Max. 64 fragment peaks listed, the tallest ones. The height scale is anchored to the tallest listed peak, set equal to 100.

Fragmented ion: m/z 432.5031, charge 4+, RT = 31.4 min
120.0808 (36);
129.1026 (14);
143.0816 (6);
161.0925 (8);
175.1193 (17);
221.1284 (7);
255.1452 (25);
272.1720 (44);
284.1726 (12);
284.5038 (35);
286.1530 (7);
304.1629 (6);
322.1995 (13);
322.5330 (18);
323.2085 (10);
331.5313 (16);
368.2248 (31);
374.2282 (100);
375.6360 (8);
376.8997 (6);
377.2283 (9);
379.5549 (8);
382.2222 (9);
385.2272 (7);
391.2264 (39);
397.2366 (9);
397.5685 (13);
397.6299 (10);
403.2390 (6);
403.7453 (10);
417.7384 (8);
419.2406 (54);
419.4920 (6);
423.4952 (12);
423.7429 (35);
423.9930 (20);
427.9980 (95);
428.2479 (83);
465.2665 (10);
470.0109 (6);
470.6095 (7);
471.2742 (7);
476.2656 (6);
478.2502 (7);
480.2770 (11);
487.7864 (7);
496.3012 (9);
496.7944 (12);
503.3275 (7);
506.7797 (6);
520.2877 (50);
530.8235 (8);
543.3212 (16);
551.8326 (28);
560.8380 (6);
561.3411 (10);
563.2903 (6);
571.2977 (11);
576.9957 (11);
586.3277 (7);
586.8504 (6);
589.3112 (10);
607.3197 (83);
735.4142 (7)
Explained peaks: {"y1": 175.1193, "y2": 272.1720, "y3": 419.2406, "y4": 520.2877, "y5": 607.3197, "y5++": 304.1629, "y6": 735.4142, "y8++": 465.2665, "y13++++": 403.7453, "b8++": 496.7944, "b8+++": 331.5313, "b9++": 560.8380, "b9+++": 374.2282, "b10+++": 403.2390, "y2-NH3": 255.1452, "y5-H2O": 589.3112, "y9-H2O++": 506.7797, "b6-NH3++": 391.2264, "b8-H2O++": 487.7864, "b9-H2O++": 551.8326, "precursor-H2O++++": 427.9980, "precursor-NH3++++": 428.2479, "internal PPK": 323.2085, "immonium F": 120.0808}
Candidates, best first:
* DRRIRTPPKSTFPR, probability 99%
PTMs: none | Formula: C75H127N27O20 | Share of listed intensity explained: 63% | Bond coverage: 8 of 13 | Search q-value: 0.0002 | Residues whose order the peaks leave open: R2-T6

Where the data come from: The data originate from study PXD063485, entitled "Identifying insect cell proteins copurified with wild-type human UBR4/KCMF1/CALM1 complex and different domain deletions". The material is from Trichoplusia ni. Sample details: strain: High Five cells; material: purified recombinant human UBR4/KCMF1/CALM1 complex with copurified insect proteins; extract: HisTrap affinity and size-exclusion purification. Protein digestion was performed with Asp-N. Fragmentation was carried out by HCD, with Orbitrap Exploris 480 as the instrument.